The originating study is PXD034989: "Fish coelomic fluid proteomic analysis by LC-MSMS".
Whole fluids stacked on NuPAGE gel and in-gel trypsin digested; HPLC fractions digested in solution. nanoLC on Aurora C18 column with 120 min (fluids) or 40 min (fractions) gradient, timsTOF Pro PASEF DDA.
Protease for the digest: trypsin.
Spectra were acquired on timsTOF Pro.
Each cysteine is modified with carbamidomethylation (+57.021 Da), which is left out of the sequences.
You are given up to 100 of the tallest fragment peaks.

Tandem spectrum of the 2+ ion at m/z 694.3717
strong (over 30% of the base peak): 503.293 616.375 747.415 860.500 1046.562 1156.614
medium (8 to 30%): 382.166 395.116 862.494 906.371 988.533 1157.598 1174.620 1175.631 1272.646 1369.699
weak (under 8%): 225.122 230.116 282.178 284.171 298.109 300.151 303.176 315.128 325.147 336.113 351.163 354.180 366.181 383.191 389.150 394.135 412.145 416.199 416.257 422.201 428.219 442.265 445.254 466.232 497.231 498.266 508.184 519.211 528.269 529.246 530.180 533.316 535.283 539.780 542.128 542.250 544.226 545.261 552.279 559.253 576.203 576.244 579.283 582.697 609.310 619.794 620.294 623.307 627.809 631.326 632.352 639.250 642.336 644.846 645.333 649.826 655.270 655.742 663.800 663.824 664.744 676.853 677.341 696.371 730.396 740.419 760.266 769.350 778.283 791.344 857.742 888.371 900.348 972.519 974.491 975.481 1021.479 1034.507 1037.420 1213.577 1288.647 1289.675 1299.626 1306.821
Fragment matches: y9 at 1046.562; y6 at 747.415; y5 at 616.375; y10-18 at 1156.614; y7 at 860.500; y4 at 503.293; y10 at 1174.620; y10 isotope at 1175.631; y10-17 at 1157.598; internal QGE at 315.128; y3 at 416.257; b3-17 at 325.147; y8-17 at 972.519; internal LSLQ at 442.265; y6-17 at 730.396; b6-18 at 623.307; y2 at 303.176
Rank 1: VNQGELMLSLQR [99%]
Monoisotopic mass: 1386.7289 Da
Precursor error: -0.1 ppm
Precursor neutral mass: 1386.729 Da